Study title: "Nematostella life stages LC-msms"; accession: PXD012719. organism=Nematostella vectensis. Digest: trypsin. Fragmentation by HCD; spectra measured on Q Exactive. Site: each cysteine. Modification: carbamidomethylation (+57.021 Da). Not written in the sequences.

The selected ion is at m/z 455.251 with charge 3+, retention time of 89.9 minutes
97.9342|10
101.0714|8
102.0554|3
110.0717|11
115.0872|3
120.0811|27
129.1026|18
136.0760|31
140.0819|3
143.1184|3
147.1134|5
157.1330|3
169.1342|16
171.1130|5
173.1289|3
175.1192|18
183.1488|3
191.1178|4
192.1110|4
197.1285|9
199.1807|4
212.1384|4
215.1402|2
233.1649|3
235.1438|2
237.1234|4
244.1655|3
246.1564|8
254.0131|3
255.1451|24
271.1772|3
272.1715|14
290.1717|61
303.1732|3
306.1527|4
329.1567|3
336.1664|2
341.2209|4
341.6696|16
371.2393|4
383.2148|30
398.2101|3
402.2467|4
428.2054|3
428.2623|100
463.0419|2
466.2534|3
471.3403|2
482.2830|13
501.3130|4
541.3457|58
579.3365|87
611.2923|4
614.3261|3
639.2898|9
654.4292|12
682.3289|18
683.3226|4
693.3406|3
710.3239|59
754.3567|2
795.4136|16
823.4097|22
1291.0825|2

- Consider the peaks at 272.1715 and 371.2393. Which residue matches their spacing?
  Gap 99.0678: valine (V), residue mass 99.0684.

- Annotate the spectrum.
  175.12  y1
272.17  y2
371.24  y3
428.26  y4
541.35  y5
271.18  y5++
654.43  y6
329.16  b3
639.29  b5
710.32  b6
823.41  b7
255.15  y2-NH3
611.29  a5
682.33  a6
795.41  a7
143.12  int(LG-CO)
169.13  int(VP-CO)
171.11  int(LG)
197.13  int(VP)
120.08  F immonium
136.08  Y immonium

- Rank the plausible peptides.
  GRDFYAILGVPR - 90%